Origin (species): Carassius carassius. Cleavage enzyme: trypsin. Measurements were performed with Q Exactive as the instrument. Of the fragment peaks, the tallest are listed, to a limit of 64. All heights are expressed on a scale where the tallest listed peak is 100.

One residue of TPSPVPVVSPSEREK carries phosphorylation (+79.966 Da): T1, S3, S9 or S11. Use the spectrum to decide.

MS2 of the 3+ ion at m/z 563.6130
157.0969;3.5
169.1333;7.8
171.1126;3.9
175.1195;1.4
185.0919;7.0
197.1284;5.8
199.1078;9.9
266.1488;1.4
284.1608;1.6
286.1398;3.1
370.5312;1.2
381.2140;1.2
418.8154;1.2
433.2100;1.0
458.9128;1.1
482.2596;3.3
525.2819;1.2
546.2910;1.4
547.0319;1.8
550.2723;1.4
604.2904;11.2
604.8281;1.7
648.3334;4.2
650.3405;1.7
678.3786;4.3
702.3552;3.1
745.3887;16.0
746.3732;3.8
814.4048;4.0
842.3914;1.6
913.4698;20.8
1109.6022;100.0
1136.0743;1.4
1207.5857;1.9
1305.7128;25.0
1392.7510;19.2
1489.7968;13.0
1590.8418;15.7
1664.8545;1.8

Modified at S9: TPSPVPVVS[Phospho]PSEREK. Fits S9, not S11: y5 at 648.3334 and y6 at 745.3887. The fragment evidence, b5 at 482.2596, y10 2+ at 604.2904 and b7 at 678.3786, agrees with S9 but not with S3. What is seen for b2 at 199.1078, y10 2+ at 604.2904 and b7 at 678.3786 fits S9 and does not fit T1.

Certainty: 99%
Identified fragments: {"648.3334": "y5", "745.3887": "y6", "1207.5857": "y10", "604.2904": "y10 2+", "702.3552": "y12 2+", "199.1078": "b2", "286.1398": "b3", "482.2596": "b5", "678.3786": "b7", "814.4048": "y7-H3PO4", "913.4698": "y8-H3PO4", "1109.6022": "y10-H3PO4", "604.8281": "y11-H3PO4 2+", "1305.7128": "y12-H3PO4", "1392.7510": "y13-H3PO4", "1489.7968": "y14-H3PO4", "171.1126": "a2", "157.0969": "int. PS-CO", "169.1333": "int. PV-CO", "185.0919": "int. PS", "197.1284": "int. PV", "266.1488": "int. SPV-H2O", "284.1608": "int. SPV", "381.2140": "int. PSPV"}